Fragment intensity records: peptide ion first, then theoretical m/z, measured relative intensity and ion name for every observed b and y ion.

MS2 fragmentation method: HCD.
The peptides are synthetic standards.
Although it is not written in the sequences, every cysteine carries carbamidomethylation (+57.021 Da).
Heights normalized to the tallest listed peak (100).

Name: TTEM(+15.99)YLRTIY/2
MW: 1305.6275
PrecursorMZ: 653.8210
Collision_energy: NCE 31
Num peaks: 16
182.081 74 y1
203.103 86 b2
295.165 19 y2
332.145 20 b3
456.218 61 b7^2+
479.181 19 b4
506.742 82 b8^2+
552.314 83 y4
552.773 9 y8^2+
642.244 8 b5
665.398 57 y5
828.461 100 y6
975.497 64 y7
1012.477 66 b8
1104.539 78 y8
1125.561 22 b9

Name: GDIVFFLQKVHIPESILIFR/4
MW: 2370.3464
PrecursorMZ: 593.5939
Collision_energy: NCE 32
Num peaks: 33
173.056 8 b2
175.119 18 y1
218.139 2 y3^2+
274.681 9 y4^2+
286.140 32 b3
322.187 43 y2
385.208 13 b4
435.271 94 y3
487.787 39 y8^2+
532.277 6 b5
548.355 100 y4
642.859 16 b11^2+
661.440 6 y5
663.056 12 y16^3+
679.345 6 b6
696.079 10 y17^3+
699.401 10 b12^2+
726.440 3 y12^2+
733.773 2 y18^3+
748.472 18 y6
790.470 5 y13^2+
792.429 5 b7
812.448 8 b14^2+
855.964 13 b15^2+
877.514 7 y7
912.506 5 b16^2+
920.546 13 y15^2+
974.567 51 y8
994.080 6 y16^2+
1087.651 2 y9
1147.651 2 b10
1224.710 2 y10
1397.794 6 b12

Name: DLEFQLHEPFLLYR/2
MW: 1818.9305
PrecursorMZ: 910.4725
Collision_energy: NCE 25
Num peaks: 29
175.119 15 y1
229.118 13 b2
338.182 13 y2
358.161 32 b3
451.266 11 y3
505.229 13 b4
537.790 7 y8^2+
564.350 3 y4
594.332 7 y9^2+
633.288 22 b5
658.362 16 y10^2+
685.343 3 b11^2+
711.419 2 y5
731.896 68 y11^2+
746.372 29 b6
796.417 26 y12^2+
808.472 89 y6
852.959 42 y13^2+
883.431 43 b7
937.514 59 y7
1012.473 66 b8
1074.573 100 y8
1187.657 38 y9
1256.595 3 b10
1315.716 14 y10
1369.679 9 b11
1462.784 6 y11
1482.763 11 b12
1645.826 7 b13

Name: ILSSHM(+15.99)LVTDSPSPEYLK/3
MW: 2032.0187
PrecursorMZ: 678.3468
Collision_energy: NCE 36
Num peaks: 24
147.113 22 y1
227.175 29 b2
260.197 16 y2
325.181 10 y5^2+
343.171 5 b6^2+
368.697 3 y6^2+
399.713 5 b7^2+
417.224 20 y7^2+
423.260 31 y3
538.298 9 b5
552.303 7 y4
649.356 100 y5
685.334 40 b6
736.388 35 y6
798.418 33 b7
833.440 75 y7
897.486 19 b8
920.472 36 y8
1035.499 15 y9
1113.561 6 b10
1136.547 34 y10
1200.593 5 b11
1235.615 7 y11
1348.699 5 y12

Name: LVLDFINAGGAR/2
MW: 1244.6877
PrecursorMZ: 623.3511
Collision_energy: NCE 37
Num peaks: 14
175.119 14 y1
213.160 75 b2
246.156 2 y2
303.178 4 y3
326.244 3 b3
360.199 17 y4
431.236 19 y5
441.271 5 b4
545.279 71 y6
658.363 54 y7
805.432 85 y8
920.458 81 y9
1033.542 100 y10
1132.611 7 y11

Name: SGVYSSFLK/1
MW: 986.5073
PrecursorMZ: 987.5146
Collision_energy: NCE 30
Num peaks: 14
147.113 30 y1
244.129 75 b3
260.197 50 y2
407.193 42 b4
407.265 88 y3
494.225 25 b5
494.297 99 y4
581.257 13 b6
581.329 100 y5
728.325 34 b7
744.393 83 y6
841.409 24 b8
843.461 10 y7
900.483 7 y8

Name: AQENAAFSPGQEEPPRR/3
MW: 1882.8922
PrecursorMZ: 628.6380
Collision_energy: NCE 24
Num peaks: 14
200.103 35 b2
263.166 3 y4^2+
329.146 10 b3
443.188 3 b4
514.226 8 b5
525.326 5 y4
533.275 9 y9^2+
576.791 19 y10^2+
585.263 2 b6
650.326 37 y11^2+
685.844 52 y12^2+
721.363 25 y13^2+
778.384 45 y14^2+
842.906 100 y15^2+

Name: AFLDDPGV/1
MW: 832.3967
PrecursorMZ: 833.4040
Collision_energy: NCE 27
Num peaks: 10
219.113 13 b2
272.160 100 y3
332.197 10 b3
387.187 21 y4
447.224 5 b4
502.214 6 y5
562.251 53 b5
615.298 11 y6
659.304 5 b6
716.325 10 b7

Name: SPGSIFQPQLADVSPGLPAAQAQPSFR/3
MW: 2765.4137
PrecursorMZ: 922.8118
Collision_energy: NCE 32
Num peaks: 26
175.119 15 y1
185.092 7 b2
242.114 14 b3
322.187 3 y2
329.146 3 b4
442.230 5 b5
506.272 25 y4
536.780 24 y10^2+
589.298 3 b6
634.331 10 y5
670.359 14 y13^2+
705.368 15 y6
717.357 19 b7
833.426 13 y7
904.464 13 y8
942.468 10 b9
975.501 9 y9
1055.552 8 b10
1072.553 100 y10
1126.589 4 b11
1185.637 4 y11
1241.616 11 b12
1242.659 11 y12
1339.712 27 y13
1426.744 10 y14
1427.717 8 b14

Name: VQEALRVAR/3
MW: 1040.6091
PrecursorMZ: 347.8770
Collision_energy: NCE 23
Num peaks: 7
175.119 2 y1
228.134 5 b2
343.227 8 y6^2+
345.224 1 y3
398.737 3 b7^2+
407.748 77 y7^2+
471.778 100 y8^2+

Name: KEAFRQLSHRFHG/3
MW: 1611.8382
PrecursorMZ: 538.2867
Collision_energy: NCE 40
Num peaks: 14
213.098 18 y2
258.145 2 b2
360.167 6 y3
437.251 2 b7^2+
516.268 5 y4
569.305 3 y9^2+
627.347 4 b10^2+
642.839 6 y10^2+
653.327 8 y5
678.358 67 y11^2+
740.359 14 y6
742.879 100 y12^2+
853.443 5 y7
981.501 6 y8